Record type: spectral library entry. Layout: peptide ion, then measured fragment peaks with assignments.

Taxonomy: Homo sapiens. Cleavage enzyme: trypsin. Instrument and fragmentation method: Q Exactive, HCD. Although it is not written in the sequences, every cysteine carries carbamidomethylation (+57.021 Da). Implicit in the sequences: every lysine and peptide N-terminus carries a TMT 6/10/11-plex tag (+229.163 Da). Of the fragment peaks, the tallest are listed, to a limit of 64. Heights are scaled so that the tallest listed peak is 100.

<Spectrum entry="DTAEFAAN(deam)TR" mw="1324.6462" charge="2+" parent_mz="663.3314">
<mz>110.0713 112.0870 116.0707 120.0808 143.0817 144.0767 157.1085 158.0925 171.0765 175.1191 176.1598 178.1840 178.1906 186.1532 188.1596 217.0821 230.1705 232.1407 241.1297 248.1811 258.1569 259.1406 272.1359 273.2132 276.1670 288.1188 343.2553 345.1979 356.1577 359.2137 373.1846 374.1677 376.2764 391.1948 400.2765 418.2495 446.2461 473.2576 489.2886 517.2832 609.8633 618.3323 622.8519 631.3537 635.3726 641.8818 646.3269 654.8708 680.3405 765.4014 793.3961 799.4517 836.4382 864.4332 935.4710 953.4858 981.4666 1032.4834 1050.4984 1103.5756 1124.6290 1128.6313 1167.5264 1170.5380</mz>
<intensity>2 2 2 3 1 2 1 5 3 12 1 4 16 1 1 1 14 8 2 6 2 6 1 2 100 1 1 7 2 1 2 3 1 3 2 2 6 1 3 7 2 4 1 7 1 13 21 5 1 4 15 1 2 12 5 2 4 1 20 1 2 2 2 2</intensity>
<label>"" "imm. R-NH3" "" "imm. F" "int. AA" "" "y1-H2O" "y1-NH3" "" "y1" "" "" "" "" "" "int. N(deam)T" "tag ion" "" "" "" "y2-H2O" "y2-NH3" "" "" "y2" "int. AN(deam)T" "" "b1" "" "" "y3-H2O" "y3-NH3" "" "y3" "" "a2" "b2" "" "a3" "b3" "" "a4" "" "" "" "" "b4" "" "y6" "a5" "b5" "" "a6" "b6" "b7" "" "y9" "b8-H2O" "b8" "" "" "" "" ""</label>
</Spectrum>
Estimated probability: 0.99